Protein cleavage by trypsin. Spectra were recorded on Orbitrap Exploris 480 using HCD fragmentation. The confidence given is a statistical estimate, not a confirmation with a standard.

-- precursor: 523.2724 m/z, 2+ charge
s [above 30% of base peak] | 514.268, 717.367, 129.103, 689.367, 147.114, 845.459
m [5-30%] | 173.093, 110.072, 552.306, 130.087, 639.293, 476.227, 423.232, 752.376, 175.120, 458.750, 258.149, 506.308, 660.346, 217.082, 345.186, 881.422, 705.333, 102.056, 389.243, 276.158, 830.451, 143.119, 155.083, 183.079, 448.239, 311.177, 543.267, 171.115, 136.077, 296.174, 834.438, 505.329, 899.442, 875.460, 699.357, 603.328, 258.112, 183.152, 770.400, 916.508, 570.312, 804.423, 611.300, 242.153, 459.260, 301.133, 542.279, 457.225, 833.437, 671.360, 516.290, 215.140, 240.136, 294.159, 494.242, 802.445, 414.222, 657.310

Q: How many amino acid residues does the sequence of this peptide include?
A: Residue count: 9.

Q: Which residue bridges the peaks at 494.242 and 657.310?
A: Gap: 163.068 | Match: tyrosine (Y) | Residue mass: 163.063

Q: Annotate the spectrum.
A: y1 at 147.11, y2 at 276.16, y3 at 389.24, y4 at 552.31, y5 at 689.37, y5++ at 345.19, y7 at 845.46, y7++ at 423.23, y8 at 916.51, y8++ at 458.75, b3 at 258.11, b5 at 494.24, b6 at 657.31, b7 at 770.40, b8 at 899.44, y1-H2O at 129.10, y1-NH3 at 130.09, y2-H2O at 258.15, y5-H2O at 671.36, y7-H2O++ at 414.22, b2-H2O at 183.08, b5-H2O at 476.23, b6-H2O at 639.29, b7-H2O at 752.38, b8-H2O at 881.42, a1 at 102.06, a2 at 173.09, precursor-H2O++ at 514.27, internal-GVH at 294.16, internal-HY at 301.13, internal-GVHY at 457.23, imm(H) at 110.07, imm(Y) at 136.08

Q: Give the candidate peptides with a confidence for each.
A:
1. EAGVHYLEK (firm, 99%)

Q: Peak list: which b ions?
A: b3, b5, b6, b7 and b8.

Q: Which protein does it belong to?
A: Spore protein YkvP/CgeB glycosyl transferase-like domain-containing protein (C3Y92_11330, A0A4P6HNY7, Solidesulfovibrio carbinolicus), residues 324 to 332.